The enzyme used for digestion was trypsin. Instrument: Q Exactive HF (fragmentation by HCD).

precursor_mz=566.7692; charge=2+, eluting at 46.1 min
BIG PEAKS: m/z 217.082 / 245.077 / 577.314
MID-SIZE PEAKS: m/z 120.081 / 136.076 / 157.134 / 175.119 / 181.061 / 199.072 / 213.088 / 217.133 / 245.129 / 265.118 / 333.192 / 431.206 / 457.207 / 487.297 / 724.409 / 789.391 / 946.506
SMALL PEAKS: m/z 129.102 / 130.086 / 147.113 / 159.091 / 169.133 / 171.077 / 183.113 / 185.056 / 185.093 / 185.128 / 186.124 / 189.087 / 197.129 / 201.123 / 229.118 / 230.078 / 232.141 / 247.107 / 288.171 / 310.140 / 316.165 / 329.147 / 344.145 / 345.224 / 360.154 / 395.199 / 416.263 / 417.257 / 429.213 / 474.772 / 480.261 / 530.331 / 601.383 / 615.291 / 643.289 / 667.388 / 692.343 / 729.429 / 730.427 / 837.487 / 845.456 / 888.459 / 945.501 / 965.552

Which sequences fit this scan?
1. DEVPDPFWK, firm

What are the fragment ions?
245.077 → b2+
217.082 → a2+
577.314 → y4+
333.192 → y2+
789.391 → y6+
245.129 → int. PF
213.088 → int. PD
217.133 → int. PF-CO
457.207 → int. PDPF
431.206 → int. PFW
120.081 → imm F
129.102 → y1-H2O+
159.091 → imm W
395.199 → y6++
310.140 → int. PDP
229.118 → int. EV
201.123 → int. EV-CO
185.093 → int. PD-CO
344.145 → b3+
480.261 → y3+
147.113 → y1+
643.289 → int. PDPFW
130.086 → y1-NH3+
360.154 → int. DPF
692.343 → y5+
316.165 → y2-NH3+
888.459 → y7+
197.129 → int. VP
169.133 → int. VP-CO
Likely co-fragmented peptide: ALTDELAALGR, 2+, precursor 565.31. Ions: y1+ 175.119, b2+ 185.128, y2+ 232.141, y3+ 345.224, y4+ 416.263, y5+ 487.297, y7+ 729.429, y9+ 945.501